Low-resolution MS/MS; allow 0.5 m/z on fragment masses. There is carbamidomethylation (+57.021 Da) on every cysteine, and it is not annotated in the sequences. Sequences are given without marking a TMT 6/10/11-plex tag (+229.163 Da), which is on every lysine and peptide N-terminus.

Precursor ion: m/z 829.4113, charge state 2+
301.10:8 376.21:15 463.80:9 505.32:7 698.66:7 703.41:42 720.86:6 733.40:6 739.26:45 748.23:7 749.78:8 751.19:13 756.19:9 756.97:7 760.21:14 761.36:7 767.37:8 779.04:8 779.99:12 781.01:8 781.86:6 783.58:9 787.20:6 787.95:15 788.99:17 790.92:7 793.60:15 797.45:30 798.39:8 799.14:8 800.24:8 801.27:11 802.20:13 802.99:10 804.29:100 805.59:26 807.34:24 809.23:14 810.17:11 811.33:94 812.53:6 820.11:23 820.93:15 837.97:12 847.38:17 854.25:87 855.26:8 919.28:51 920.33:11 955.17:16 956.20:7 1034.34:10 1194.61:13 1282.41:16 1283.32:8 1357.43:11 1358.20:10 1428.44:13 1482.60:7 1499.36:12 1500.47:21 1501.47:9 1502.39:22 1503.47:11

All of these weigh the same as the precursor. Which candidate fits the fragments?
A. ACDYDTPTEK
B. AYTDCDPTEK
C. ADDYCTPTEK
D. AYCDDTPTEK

D. Matched b and y ions: 11 for A, 9 for B, 9 for C and 14 for D.

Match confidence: very high, 99%
Peaks accounted for: 804.29 (y5), 854.25 (b5), 919.28 (y6), 739.26 (b4), 703.41 (y4), 820.11 (p-H2O(2+)), 955.17 (b6), 1282.41 (b9), 376.21 (y1), 1194.61 (y8), 920.33 (y6 13C), 1357.43 (y9), 1034.34 (y7 or b7-H2O), 855.26 (b5 13C), 301.10 (b1), 1283.32 (b9 13C), 956.20 (b6 13C), 505.32 (y2), 787.20 (y5-NH3)